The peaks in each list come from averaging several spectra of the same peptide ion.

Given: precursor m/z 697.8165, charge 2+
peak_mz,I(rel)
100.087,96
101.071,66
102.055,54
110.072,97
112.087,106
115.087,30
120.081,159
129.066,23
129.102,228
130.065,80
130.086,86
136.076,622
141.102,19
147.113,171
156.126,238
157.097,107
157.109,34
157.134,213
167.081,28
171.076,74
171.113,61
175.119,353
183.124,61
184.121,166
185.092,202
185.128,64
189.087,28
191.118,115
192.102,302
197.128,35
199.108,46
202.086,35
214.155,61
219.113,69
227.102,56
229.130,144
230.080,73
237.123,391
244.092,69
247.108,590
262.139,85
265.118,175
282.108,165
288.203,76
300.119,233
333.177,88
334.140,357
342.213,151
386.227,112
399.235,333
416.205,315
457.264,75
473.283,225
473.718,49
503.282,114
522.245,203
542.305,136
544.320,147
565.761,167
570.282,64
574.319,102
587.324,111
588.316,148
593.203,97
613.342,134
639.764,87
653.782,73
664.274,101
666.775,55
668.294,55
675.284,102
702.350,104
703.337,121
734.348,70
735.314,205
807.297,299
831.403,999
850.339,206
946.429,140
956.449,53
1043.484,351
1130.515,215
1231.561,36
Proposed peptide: YTSPDPC(cam)AGLADK
ID confidence: 99%
Monoisotopic mass: 1393.6184 Da
Share of listed intensity explained: 54%
Cleavages seen: 11 of 12
Order not shown by the fragments: G9-L10
Marked peaks: y1 (147.113), y2 (262.139), y3 (333.177), y5 (503.282), y6 (574.319), y7 (734.348), y8 (831.403), y8^2 (416.205), y9 (946.429), y9^2 (473.718), y10 (1043.484), y10^2 (522.245), y11 (1130.515), y11^2 (565.761), y12 (1231.561), b2 (265.118), y1-H2O (129.102), y1-NH3 (130.086), b2-H2O (247.108), b3-H2O (334.140), a2 (237.123), int. AG-CO (101.071), int. AG (129.066), int. SP-CO (157.097), int. LA-CO (157.134), int. SP-H2O (167.081), int. TS-H2O (171.076), int. GL (171.113), int. SP (185.092), int. LA (185.128), int. TS (189.087), int. SPD-H2O (282.108), int. SPD (300.119), immonium Y (136.076)

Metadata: The sample originates from Escherichia coli. Ion dissociation was performed by HCD.